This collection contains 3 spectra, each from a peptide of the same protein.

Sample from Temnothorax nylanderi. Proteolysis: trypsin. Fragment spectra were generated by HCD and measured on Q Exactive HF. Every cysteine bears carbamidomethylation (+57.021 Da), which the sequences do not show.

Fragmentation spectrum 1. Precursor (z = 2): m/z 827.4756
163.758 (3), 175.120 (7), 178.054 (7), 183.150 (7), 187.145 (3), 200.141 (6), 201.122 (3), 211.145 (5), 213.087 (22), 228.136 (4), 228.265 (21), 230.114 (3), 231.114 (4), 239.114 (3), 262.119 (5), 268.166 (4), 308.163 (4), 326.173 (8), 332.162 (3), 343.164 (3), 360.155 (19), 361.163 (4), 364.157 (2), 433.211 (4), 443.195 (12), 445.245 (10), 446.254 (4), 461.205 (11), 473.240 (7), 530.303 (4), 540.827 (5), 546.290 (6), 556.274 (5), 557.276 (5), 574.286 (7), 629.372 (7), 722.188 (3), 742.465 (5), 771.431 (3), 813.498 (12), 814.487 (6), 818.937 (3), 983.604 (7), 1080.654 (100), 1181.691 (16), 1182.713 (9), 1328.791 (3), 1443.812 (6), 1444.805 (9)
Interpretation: LPDFTPGLAIVQVGAR
Chance of being right: 0.90
Alternatives: nothing close
Fragment matches: y1+ 175.120, a2+ 183.150, VQ-CO internal 200.141, b2+ 211.145, PD internal 213.087, VQ internal 228.136, PGL internal 268.166, b3-H2O+ 308.163, b3+ 326.173, PDF internal 360.155, a4+ 445.245, PDFT internal 461.205, b4+ 473.240, y5+ 530.303, y11++ 540.827, a5+ 546.290, b5-H2O+ 556.274, b5+ 574.286, y6+ 629.372, y7+ 742.465, y8+ 813.498, y10+ 983.604, y11+ 1080.654, y12+ 1181.691, y13+ 1328.791, y14+ 1443.812, y14+ isotope 1444.805

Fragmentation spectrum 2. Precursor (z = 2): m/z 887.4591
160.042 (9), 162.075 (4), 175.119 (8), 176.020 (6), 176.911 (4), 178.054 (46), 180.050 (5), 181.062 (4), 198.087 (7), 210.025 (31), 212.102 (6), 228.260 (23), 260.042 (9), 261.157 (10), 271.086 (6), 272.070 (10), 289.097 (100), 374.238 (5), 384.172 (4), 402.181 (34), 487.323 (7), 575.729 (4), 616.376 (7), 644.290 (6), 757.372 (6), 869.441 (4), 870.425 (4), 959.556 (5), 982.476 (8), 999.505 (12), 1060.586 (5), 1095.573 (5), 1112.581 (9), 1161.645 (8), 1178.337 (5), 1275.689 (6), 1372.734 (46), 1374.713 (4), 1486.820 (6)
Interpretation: CQLPNTTTEIELINK
Chance of being right: 0.99
Alternatives: nothing close
Fragment matches: PN internal 212.102, y2+ 261.157, b2-H2O+ 271.086, b2-NH3+ 272.070, b2+ 289.097, y3+ 374.238, b3-H2O+ 384.172, b3+ 402.181, y4+ 487.323, y5+ 616.376, PNTTTE internal 644.290, y8+ 959.556, y9+ 1060.586, y10+ 1161.645, y11+ 1275.689, y12+ 1372.734

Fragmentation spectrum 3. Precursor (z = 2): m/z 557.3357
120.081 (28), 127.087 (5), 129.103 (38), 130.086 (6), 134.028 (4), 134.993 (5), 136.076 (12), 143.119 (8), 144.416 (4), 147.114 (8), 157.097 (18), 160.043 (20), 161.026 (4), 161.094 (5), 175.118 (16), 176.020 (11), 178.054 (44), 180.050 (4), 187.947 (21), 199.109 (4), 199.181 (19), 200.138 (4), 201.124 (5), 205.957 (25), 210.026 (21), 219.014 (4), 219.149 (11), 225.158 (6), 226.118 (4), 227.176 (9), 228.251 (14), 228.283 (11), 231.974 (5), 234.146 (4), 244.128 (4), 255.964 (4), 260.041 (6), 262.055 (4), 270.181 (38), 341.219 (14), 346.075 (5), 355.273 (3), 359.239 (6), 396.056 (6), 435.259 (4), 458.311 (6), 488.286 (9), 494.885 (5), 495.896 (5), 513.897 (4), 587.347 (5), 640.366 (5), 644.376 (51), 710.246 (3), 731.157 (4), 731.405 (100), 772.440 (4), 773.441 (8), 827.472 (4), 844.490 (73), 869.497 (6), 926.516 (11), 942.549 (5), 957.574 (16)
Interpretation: GVILSGVELAR
Chance of being right: 0.99
Alternatives: nothing close
Fragment matches: a2+ 129.103, b2+ 157.097, y1+ 175.118, IL-CO internal 199.181, LS internal 201.124, SGV-H2O internal 226.118, IL internal 227.176, SGV internal 244.128, b3+ 270.181, y3+ 359.239, y4+ 488.286, y5+ 587.347, y6+ 644.376, y7+ 731.405, y8-NH3+ 827.472, y8+ 844.490, y9+ 957.574

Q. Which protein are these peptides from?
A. methenyltetrahydrofolate cyclohydrolase (LOC112468787, A0A6J1RHT3, Temnothorax curvispinosus).

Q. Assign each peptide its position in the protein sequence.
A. GVILSGVELAR (83-93), LPDFTPGLAIVQVGAR (110-125), CQLPNTTTEIELINK (149-163).

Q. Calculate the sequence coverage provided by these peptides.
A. 20% (42 of 205 residues).